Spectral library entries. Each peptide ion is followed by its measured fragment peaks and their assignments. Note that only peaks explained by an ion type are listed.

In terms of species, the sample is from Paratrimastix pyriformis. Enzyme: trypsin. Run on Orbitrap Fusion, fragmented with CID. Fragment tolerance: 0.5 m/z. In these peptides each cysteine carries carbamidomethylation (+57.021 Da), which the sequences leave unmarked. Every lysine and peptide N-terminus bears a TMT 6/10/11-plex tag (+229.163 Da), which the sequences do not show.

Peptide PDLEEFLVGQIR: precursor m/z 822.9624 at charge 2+
442.27	100	b2
443.23	31	b2 iso1
555.35	16	b3
684.39	17	b4
832.34	32	y7
942.45	22	b6-H2O
960.42	20	b6
961.42	27	y8
1073.57	30	b7
1172.74	30	b8
1203.85	64	y10
Certainty: 99%

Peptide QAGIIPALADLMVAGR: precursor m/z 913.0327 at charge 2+
330.31	4	a1
358.29	13	b1
429.41	12	b2
486.33	26	b3
533.29	2	y5
571.32	19	a4
599.32	41	b4
646.29	36	y6
647.34	2	y6 iso1
712.56	61	b5
761.40	5	y7
832.36	4	y8
904.13	10	parent-H2O^2
993.76	4	b8
1096.64	3	y11-NH3
1113.91	100	y11
1179.80	20	b10
1180.82	2	b10 iso1
1226.85	31	y12
1227.68	3	y12 iso1
1292.91	3	b11
1339.92	4	y13
1397.17	20	y14
1423.87	2	b12
1468.04	22	y15
1468.84	2	y15 iso1
1523.01	2	b13
1594.01	2	b14
Certainty: 99%

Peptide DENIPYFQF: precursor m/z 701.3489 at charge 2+
276.28	25	y2-H2O
294.20	15	y2
441.34	20	y3
474.41	3	b2
588.38	78	b3
673.43	100	a4
684.43	19	b4-NH3 or y5-NH3
692.58	19	parent-H2O^2
781.58	17	b5-NH3
782.62	11	b5-NH3 iso1
1057.75	19	y8
1108.68	39	b7
1109.76	3	b7 iso1
Certainty: 99%

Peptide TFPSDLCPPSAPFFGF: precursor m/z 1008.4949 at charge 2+
370.19	4	y3
614.30	42	y5
685.33	6	y6
777.50	8	b5
890.36	13	b6
966.43	77	y9
1050.57	100	b7
1051.62	75	b7 iso1
1126.56	9	y10
1147.66	4	b8
1331.86	11	b10
1332.77	4	b10 iso1
1384.72	4	b11-H2O
1402.80	42	b11
Certainty: 99%